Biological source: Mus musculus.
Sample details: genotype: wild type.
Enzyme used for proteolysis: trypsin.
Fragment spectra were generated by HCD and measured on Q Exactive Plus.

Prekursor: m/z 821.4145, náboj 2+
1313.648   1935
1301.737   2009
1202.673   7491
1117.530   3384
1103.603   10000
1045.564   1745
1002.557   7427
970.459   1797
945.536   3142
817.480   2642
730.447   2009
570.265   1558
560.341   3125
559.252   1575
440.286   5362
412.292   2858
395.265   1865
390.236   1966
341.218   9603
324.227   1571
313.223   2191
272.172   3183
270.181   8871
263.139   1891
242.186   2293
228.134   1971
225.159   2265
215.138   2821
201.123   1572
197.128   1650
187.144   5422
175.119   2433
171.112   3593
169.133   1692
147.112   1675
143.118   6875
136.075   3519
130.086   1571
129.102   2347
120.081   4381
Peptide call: TLNPVFNE(+57.02)QFTFK
Assignment confidence: very low, 35%
Observed mass: 1640.814 Da
Explained peaks: {"187.144": "a2", "120.081": "imm(F)", "1117.530": "y8", "215.138": "b2", "129.102": "y1-H2O", "1313.648": "y10", "970.459": "y7", "147.112": "y1", "197.128": "b2-H2O", "130.086": "y1-NH3"}